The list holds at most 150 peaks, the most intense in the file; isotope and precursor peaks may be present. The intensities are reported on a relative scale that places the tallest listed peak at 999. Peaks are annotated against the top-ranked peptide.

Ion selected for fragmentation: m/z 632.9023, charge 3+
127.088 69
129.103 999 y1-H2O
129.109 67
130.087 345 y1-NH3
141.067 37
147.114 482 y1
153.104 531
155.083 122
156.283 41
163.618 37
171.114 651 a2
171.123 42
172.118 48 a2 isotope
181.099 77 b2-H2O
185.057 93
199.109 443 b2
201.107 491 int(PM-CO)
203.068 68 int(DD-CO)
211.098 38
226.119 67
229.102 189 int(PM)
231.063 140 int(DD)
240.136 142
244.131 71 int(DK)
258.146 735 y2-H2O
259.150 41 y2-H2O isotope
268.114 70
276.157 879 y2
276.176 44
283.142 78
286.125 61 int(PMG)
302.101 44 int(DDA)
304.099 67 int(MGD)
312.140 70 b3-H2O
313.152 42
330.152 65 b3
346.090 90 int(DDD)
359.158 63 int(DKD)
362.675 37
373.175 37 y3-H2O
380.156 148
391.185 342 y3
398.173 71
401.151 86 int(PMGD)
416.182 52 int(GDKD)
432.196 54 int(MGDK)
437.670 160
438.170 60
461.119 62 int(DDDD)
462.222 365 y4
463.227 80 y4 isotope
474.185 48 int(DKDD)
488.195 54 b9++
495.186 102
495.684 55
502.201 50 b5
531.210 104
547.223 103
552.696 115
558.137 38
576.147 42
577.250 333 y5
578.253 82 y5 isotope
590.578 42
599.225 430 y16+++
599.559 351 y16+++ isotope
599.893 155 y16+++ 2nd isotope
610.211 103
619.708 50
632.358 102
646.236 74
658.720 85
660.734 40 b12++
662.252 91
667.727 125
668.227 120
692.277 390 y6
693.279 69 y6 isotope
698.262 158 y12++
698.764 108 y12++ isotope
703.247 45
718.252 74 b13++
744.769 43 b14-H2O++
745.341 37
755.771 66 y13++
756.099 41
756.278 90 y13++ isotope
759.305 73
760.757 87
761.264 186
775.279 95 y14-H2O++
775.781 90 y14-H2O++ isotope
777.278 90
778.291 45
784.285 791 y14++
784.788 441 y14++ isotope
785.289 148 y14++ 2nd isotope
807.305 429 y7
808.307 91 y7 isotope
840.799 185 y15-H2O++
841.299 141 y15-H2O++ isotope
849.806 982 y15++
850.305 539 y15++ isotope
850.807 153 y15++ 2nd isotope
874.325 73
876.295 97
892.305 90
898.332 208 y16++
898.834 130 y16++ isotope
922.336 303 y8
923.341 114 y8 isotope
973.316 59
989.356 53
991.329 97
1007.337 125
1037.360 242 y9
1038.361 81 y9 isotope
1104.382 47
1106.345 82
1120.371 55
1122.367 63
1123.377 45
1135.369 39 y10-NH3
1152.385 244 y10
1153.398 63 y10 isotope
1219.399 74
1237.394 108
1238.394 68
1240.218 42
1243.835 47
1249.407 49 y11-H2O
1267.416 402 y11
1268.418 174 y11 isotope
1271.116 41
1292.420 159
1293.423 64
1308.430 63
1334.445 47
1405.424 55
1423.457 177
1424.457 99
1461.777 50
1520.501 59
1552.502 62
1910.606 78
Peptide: TPMGDKDDDDDDDADEK, probability 99%
Mods: none
Calculated mass: 1895.6851 Da
Mass error: -0.0 ppm
Matched intensity: 72%
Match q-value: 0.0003

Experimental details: The peptides come from proteins digested with trypsin. The peptide ions were fragmented by HCD; the mass spectrometer was Orbitrap Exploris 480.